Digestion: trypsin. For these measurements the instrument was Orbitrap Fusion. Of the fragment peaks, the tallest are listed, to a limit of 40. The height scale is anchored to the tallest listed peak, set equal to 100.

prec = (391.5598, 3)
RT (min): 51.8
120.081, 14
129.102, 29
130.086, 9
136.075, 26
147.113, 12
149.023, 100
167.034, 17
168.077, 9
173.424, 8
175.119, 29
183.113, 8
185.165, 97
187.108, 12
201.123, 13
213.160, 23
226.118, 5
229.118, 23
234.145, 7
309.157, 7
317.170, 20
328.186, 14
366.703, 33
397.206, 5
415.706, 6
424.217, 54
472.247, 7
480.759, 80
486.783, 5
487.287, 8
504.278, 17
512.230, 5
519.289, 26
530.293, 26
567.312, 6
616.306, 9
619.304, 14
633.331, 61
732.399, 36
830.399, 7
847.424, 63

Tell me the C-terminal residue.
Arginine, R.

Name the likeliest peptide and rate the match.
IVLDVNKSER
P(correct): 99%
Other possibilities: none in contention

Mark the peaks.
* 175.119 = y1
* 185.165 = a2
* 201.123 = internal-LD-28
* 213.160 = b2
* 229.118 = internal-LD
* 317.170 = y5(2+)
* 328.186 = internal-VLD
* 366.703 = y6(2+)
* 415.706 = y7-17(2+)
* 424.217 = y7(2+)
* 472.247 = y8-17(2+)
* 480.759 = y8(2+)
* 519.289 = y4
* 530.293 = y9(2+)
* 616.306 = y5-17
* 633.331 = y5
* 732.399 = y6
* 830.399 = y7-17
* 847.424 = y7

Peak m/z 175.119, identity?
m/z 175.119 is identified as y1, representing the last residue (R), charge 1+.

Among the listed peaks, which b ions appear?
b2.

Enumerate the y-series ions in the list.
y1, y4, y5, y6, y7, y8 and y9.

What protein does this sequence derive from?
DeoR family transcriptional regulator (Stage III sporulation protein D) (spoIIID, A0A3E2VCA9, Enterocloster citroniae), residues 58 to 67; number of other genes with the same peptide: 1.